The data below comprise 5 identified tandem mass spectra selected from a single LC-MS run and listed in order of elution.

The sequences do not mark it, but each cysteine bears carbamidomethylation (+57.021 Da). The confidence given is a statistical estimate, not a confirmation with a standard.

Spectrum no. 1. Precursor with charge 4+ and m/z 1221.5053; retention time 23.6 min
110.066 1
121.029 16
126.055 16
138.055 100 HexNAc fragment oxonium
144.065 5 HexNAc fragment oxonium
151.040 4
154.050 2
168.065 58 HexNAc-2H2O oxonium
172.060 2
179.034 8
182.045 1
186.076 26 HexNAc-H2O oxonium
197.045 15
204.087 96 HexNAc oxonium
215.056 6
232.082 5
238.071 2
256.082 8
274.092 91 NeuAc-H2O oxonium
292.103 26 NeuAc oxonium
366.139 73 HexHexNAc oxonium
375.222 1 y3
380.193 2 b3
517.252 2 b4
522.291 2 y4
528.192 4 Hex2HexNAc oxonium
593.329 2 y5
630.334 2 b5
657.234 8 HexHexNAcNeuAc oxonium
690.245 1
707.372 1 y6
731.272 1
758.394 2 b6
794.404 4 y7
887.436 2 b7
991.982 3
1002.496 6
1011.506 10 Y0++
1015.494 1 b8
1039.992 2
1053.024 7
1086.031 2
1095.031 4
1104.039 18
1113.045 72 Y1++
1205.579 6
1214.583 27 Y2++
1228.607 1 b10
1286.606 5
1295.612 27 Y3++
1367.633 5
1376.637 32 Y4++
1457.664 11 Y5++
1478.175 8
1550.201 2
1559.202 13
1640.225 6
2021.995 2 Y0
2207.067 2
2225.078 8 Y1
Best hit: ELHHLQEQN(+2861.00)VSNAFLDK
Reliability: 0.90
Elemental formula: C197H312N34O108 | Species: Homo sapiens | Neutral mass: 4881.992 Da

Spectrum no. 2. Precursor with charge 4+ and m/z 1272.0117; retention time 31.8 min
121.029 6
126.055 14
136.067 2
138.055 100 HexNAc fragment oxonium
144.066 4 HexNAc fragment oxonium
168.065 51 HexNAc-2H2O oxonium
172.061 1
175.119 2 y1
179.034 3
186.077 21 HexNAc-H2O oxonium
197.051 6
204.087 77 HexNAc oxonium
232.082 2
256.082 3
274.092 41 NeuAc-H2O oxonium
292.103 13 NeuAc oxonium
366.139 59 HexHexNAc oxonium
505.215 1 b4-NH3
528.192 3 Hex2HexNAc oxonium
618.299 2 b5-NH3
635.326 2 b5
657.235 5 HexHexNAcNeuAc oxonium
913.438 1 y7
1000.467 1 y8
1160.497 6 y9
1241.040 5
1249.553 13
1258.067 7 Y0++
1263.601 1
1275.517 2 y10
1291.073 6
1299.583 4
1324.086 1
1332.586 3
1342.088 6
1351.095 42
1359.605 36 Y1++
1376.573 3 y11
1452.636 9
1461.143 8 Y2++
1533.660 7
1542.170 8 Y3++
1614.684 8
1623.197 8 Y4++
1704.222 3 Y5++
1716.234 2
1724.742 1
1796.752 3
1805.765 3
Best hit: QQQHLFGSNVTDCSGNFCLFR and an N-glycan of composition HexNAc5Hex6NeuAc2 (+2569.905 Da), position not fixed by the fragments
Reliability: 0.90
Neutral mass: 5084.018 Da

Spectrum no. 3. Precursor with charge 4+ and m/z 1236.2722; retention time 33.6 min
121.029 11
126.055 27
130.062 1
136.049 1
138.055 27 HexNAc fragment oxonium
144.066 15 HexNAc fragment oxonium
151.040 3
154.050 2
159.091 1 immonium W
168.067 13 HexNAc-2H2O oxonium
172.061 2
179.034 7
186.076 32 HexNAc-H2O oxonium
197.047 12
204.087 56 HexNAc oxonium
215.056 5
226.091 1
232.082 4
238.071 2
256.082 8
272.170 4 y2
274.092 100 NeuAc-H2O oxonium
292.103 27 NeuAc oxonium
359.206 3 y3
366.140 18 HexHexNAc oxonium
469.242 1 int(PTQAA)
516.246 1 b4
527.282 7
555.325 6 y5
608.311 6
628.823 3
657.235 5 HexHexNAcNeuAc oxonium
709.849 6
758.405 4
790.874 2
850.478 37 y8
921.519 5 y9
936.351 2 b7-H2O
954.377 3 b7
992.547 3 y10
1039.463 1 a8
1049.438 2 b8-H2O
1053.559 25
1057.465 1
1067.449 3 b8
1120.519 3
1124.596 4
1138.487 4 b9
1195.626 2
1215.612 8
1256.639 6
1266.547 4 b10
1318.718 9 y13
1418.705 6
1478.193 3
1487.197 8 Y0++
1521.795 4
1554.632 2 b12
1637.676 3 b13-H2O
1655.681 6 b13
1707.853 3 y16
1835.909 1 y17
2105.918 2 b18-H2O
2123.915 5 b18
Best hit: LSWEYCDLAQCQTPTQAAPPTPVSPR and O-linked sugar of composition HexNAc3Hex3NeuAc3 (+1968.683 Da), position not fixed by the fragments
Reliability: 0.90
Neutral mass: 4941.060 Da

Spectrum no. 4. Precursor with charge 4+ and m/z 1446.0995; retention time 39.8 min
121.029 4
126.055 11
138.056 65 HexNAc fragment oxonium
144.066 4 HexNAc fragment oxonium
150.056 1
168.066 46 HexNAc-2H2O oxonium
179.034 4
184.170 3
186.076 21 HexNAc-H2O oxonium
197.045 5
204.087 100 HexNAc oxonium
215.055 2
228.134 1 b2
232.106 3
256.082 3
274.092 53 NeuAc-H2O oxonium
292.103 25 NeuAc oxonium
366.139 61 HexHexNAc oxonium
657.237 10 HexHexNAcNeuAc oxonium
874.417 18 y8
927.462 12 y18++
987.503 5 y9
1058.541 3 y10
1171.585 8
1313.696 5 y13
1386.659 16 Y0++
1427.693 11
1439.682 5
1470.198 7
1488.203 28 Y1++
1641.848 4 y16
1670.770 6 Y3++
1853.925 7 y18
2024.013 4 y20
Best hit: NISDGFDGIPDNVDAALALPAHSYSGR plus an N-glycan near 3009 Da; its composition is open
Reliability: 0.90
Neutral mass: 5780.369 Da

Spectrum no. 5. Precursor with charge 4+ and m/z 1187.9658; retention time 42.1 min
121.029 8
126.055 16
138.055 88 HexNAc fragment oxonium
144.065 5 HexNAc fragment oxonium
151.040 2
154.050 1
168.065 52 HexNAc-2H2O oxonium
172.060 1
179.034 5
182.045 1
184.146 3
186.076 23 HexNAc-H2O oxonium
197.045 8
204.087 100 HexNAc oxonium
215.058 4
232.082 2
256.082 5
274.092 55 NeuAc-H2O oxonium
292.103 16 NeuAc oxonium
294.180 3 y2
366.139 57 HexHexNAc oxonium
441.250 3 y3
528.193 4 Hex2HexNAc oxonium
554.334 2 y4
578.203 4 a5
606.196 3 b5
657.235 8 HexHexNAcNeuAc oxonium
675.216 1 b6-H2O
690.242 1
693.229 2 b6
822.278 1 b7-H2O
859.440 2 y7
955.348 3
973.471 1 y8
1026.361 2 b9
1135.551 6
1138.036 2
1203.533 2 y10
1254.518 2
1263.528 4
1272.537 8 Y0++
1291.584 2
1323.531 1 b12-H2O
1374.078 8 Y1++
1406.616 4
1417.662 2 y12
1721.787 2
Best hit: CSDGWSFDATTLDDN(+2204.77)GTM(+15.99)LFFK
Reliability: 0.90
Elemental formula: C195H294N32O100S2 | Species: Homo sapiens | Neutral mass: 4747.834 Da

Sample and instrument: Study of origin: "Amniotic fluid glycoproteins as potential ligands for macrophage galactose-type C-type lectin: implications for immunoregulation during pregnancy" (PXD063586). The sample originates from Homo sapiens. Sample conditions: material: amniotic fluid. Digest: trypsin. Spectra from Orbitrap Exploris 480.